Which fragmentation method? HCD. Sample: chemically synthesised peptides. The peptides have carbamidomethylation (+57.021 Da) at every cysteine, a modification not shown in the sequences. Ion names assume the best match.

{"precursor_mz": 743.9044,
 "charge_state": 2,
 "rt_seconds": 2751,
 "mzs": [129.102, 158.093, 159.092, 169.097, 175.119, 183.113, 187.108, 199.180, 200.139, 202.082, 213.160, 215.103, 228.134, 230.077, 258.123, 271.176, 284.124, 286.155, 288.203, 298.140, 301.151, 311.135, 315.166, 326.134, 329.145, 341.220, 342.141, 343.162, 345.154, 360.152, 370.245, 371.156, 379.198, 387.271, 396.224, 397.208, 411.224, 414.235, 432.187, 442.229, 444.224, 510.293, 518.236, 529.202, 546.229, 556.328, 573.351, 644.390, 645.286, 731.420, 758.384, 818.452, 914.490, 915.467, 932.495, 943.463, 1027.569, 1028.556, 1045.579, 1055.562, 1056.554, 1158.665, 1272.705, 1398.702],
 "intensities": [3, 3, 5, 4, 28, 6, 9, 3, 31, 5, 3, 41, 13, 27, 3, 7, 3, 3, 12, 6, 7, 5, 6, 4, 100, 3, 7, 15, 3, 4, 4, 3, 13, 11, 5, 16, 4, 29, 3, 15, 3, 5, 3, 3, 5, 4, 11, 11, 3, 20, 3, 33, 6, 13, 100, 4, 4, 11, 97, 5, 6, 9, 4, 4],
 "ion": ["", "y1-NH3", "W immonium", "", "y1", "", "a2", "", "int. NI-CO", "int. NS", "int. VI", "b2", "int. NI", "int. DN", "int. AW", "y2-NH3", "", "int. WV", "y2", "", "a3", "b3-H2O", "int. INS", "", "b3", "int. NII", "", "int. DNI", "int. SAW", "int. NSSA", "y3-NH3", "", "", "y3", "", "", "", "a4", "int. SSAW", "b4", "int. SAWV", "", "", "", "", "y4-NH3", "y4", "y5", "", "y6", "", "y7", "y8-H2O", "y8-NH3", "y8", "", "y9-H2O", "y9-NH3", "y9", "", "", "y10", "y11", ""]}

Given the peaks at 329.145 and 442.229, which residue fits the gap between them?
Gap of 113.084 observed, consistent with residue mass 113.084 for leucine or isoleucine (L/I).

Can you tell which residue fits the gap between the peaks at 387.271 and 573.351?
It works out to 186.080, which fits tryptophan (W) (residue mass 186.079).

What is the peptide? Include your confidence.
VDNIINSSAWVIR 99%

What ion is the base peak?
What appears at m/z 932.495 is y8, namely the last 8 residues (NSSAWVIR), charge 1+.

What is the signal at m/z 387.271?
m/z 387.271 is due to y3, that is, the last 3 residues (VIR), charge 1+.

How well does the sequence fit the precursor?
Calc. m/z 743.9043, error +0.2 ppm.

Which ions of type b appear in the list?
b2, b3 and b4.